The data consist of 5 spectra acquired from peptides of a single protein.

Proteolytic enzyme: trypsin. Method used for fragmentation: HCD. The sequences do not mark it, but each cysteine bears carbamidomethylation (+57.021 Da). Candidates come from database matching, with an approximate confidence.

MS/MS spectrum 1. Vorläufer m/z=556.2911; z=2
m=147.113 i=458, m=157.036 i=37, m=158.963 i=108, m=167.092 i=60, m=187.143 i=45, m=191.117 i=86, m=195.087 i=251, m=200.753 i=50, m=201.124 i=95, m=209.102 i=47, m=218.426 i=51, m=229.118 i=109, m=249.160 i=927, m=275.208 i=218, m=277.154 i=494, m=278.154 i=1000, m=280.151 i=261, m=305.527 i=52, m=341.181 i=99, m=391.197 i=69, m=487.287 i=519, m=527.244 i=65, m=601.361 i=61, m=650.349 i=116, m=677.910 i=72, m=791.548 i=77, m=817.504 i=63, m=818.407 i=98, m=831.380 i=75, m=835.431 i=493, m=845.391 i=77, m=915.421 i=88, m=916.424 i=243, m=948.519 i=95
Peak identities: [(147.113, "y1+ +K"), (275.208, "y2+ +K"), (487.287, "y4+ +PD"), (650.349, "y5+ +Y"), (835.431, "y7+ +NA"), (948.519, "y8+ +L"), (277.154, "b2+ +YL"), (391.197, "b3+ +N"), (818.407, "y7-NH3+"), (249.160, "a2+"), (341.181, "int. PDK")]
Best hit: YLNAYPDKK
Reliability: almost certain, 99%

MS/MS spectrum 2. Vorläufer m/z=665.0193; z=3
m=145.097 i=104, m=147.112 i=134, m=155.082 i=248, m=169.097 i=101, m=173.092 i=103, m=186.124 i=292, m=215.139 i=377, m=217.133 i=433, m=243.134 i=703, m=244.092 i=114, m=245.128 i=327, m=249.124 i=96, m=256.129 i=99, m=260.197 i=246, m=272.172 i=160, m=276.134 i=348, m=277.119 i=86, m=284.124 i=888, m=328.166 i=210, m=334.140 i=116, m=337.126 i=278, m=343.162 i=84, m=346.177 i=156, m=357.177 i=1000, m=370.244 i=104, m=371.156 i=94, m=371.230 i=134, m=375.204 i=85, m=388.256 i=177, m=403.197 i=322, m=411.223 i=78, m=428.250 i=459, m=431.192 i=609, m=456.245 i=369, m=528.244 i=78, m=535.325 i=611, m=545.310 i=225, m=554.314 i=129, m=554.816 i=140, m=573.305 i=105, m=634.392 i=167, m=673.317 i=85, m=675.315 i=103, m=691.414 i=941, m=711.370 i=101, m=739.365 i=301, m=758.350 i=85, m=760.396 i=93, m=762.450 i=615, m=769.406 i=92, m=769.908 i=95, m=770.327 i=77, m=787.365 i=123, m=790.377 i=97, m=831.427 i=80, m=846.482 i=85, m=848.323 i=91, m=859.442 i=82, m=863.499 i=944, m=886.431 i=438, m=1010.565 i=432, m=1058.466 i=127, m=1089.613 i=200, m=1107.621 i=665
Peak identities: [(147.112, "y1+ +K"), (260.197, "y2+ +L"), (388.256, "y3+ +Q"), (535.325, "y4+ +F"), (634.392, "y5+ +V"), (691.414, "y6+ +G"), (762.450, "y7+ +A"), (863.499, "y8+ +T"), (1010.565, "y9+ +F"), (1107.621, "y10+ +P"), (554.314, "y10++"), (769.406, "y14++"), (243.134, "b2+ +LE"), (357.177, "b3+ +N"), (456.245, "b4+ +V"), (739.365, "b7+ +PGE"), (886.431, "b8+ +F"), (370.244, "y3-H2O+"), (371.230, "y3-NH3+"), (1089.613, "y10-H2O+"), (545.310, "y10-H2O++"), (760.396, "y14-H2O++"), (215.139, "a2+"), (428.250, "a4+"), (711.370, "a7+"), (145.097, "int. TA-CO"), (155.082, "int. PG"), (173.092, "int. TA"), (217.133, "int. FP-CO"), (244.092, "int. EN"), (245.128, "int. FP"), (249.124, "int. FT"), (276.134, "int. FQ"), (277.119, "int. EF"), (284.124, "int. PGE"), (328.166, "int. PFT-H2O"), (334.140, "int. GEF"), (343.162, "int. ENV"), (346.177, "int. PFT"), (375.204, "int. VFQ"), (431.192, "int. PGEF"), (528.244, "int. PGEFP"), (573.305, "int. PFTAGV"), (675.315, "int. PGEFPF"), (554.816, "y10++ isotope"), (769.908, "y14++ isotope")]
Best hit: LENVPGEFPFTAGVFQLK
Reliability: almost certain, 99%

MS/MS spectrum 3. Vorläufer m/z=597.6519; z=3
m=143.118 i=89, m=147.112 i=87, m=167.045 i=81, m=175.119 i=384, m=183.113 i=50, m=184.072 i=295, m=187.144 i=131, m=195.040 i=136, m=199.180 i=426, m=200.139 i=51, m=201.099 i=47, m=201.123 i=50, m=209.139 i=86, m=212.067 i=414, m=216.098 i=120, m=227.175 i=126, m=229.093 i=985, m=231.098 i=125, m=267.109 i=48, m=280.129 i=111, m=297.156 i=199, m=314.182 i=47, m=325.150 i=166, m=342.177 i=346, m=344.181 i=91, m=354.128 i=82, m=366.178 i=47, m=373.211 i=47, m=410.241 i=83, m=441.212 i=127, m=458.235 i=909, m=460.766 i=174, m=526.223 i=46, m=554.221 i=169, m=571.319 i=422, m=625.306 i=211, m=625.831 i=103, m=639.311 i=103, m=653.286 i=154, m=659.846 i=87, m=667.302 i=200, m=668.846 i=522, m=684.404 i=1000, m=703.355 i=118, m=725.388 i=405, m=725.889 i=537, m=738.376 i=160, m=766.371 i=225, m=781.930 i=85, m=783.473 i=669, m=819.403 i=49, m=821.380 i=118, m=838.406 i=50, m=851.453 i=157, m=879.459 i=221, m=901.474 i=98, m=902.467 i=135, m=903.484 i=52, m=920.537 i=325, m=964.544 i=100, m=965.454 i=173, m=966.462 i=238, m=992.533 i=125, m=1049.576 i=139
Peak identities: [(175.119, "y1+ +R"), (458.235, "y4+ +PAD"), (571.319, "y5+ +I"), (684.404, "y6+ +I"), (783.473, "y7+ +V"), (920.537, "y8+ +H"), (460.766, "y8++"), (1049.576, "y9+ +E"), (668.846, "y12++ +SAE"), (725.388, "y13++ +L"), (781.930, "y14++ +I"), (229.093, "b2+ +NN"), (342.177, "b3+ +I"), (441.212, "y4-NH3+"), (659.846, "y12-H2O++"), (212.067, "b2-NH3+"), (325.150, "b3-NH3+"), (201.099, "a2+"), (314.182, "a3+"), (183.113, "int. LS-H2O"), (199.180, "int. IL-CO"), (201.123, "int. LS"), (227.175, "int. IL"), (267.109, "int. EH"), (366.178, "int. EHV"), (725.889, "y13++ isotope")]
Best hit: NNILSAEEHVIIPADR
Reliability: almost certain, 99%

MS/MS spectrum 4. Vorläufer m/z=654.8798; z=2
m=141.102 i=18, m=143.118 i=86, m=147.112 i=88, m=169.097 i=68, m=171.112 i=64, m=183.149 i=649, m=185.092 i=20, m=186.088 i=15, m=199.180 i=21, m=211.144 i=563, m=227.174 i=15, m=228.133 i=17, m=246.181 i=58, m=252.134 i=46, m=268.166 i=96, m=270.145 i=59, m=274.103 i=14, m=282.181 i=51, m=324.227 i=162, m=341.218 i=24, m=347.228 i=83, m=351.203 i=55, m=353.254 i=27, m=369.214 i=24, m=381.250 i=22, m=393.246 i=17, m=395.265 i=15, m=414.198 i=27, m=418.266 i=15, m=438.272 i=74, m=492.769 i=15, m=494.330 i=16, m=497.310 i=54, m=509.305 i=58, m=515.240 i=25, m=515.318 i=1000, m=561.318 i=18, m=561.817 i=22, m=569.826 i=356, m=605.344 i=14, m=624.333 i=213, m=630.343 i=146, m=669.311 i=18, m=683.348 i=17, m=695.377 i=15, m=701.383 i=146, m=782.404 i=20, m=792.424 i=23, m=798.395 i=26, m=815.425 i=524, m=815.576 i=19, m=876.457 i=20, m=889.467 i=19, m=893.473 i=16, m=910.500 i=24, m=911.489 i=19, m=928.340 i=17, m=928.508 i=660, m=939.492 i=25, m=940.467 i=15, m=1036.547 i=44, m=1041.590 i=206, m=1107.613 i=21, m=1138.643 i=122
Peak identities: [(147.112, "y1+ +K"), (246.181, "y2+ +V"), (347.228, "y3+ +T"), (418.266, "y4+ +A"), (515.318, "y5+ +P"), (630.343, "y6+ +D"), (701.383, "y7+ +A"), (815.425, "y8+ +N"), (928.508, "y9+ +L"), (1041.590, "y10+ +L"), (1138.643, "y11+ +P"), (569.826, "y11++"), (605.344, "y12++ +A"), (171.112, "b2+ +VA"), (268.166, "b3+ +P"), (381.250, "b4+ +L"), (494.330, "b5+ +L"), (497.310, "y5-H2O+"), (798.395, "y8-NH3+"), (910.500, "y9-H2O+"), (911.489, "y9-NH3+"), (561.318, "y11-NH3++"), (143.118, "a2+"), (353.254, "a4+"), (141.102, "int. AP-CO"), (169.097, "int. AP"), (183.149, "int. PL-CO"), (186.088, "int. NA"), (199.180, "int. LL-CO"), (211.144, "int. PL"), (227.174, "int. LL"), (228.133, "int. LN"), (252.134, "int. PAT-H2O"), (270.145, "int. PAT"), (282.181, "int. APL"), (324.227, "int. PLL"), (341.218, "int. LLN"), (369.214, "int. PATV"), (395.265, "int. APLL"), (414.198, "int. LNAD"), (438.272, "int. PLLN"), (509.305, "int. PLLNA"), (624.333, "int. PLLNAD"), (561.817, "y11-NH3++ isotope")]
Best hit: VAPLLNADPATVK
Reliability: almost certain, 99%

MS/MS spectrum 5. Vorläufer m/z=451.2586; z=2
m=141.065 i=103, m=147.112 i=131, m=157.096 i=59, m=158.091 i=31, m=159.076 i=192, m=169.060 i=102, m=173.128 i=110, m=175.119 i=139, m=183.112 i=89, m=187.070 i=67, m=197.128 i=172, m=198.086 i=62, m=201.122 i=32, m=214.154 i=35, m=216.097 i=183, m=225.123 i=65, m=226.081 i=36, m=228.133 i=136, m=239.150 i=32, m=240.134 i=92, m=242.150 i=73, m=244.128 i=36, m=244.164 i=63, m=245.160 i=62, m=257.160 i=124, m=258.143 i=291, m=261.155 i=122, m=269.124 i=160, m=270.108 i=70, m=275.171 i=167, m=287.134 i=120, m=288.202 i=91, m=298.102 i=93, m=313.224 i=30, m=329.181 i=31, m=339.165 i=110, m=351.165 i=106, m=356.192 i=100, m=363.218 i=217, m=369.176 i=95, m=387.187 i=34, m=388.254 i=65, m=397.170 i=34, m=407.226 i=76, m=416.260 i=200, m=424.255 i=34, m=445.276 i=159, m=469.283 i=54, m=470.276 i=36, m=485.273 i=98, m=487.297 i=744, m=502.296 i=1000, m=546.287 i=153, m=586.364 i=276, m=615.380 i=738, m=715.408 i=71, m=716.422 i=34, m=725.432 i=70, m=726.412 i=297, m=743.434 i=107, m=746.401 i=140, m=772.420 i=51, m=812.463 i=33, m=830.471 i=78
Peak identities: [(147.112, "y1+ +K"), (275.171, "y2+ +Q"), (388.254, "y3+ +L"), (445.276, "y4+ +G"), (502.296, "y5+ +G"), (615.380, "y6+ +L"), (743.434, "y7+ +Q"), (830.471, "y8+ +S"), (159.076, "b2+ +AS"), (287.134, "b3+ +Q"), (257.160, "y2-H2O+"), (258.143, "y2-NH3+"), (485.273, "y5-NH3+"), (726.412, "y7-NH3+"), (812.463, "y8-H2O+"), (407.226, "y8-NH3++"), (141.065, "b2-H2O+"), (269.124, "b3-H2O+"), (270.108, "b3-NH3+"), (198.086, "int. SQ-H2O"), (214.154, "int. QL-CO"), (216.097, "int. SQ"), (228.133, "int. LGG"), (242.150, "int. QL"), (329.181, "int. SQL"), (356.192, "int. QLGG")]
Best hit: ASQLGGLQK
Reliability: almost certain, 99%

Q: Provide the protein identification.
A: Fused isobutyryl-CoA mutase (icmF, Q6MLZ8, Bdellovibrio bacteriovorus).

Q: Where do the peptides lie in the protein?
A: YLNAYPDKK (221-229), NNILSAEEHVIIPADR (417-432), ASQLGGLQK (457-465), VAPLLNADPATVK (466-478), LENVPGEFPFTAGVFQLK (554-571).

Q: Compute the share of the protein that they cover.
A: Coverage by residue: 65 of 1079 (6%).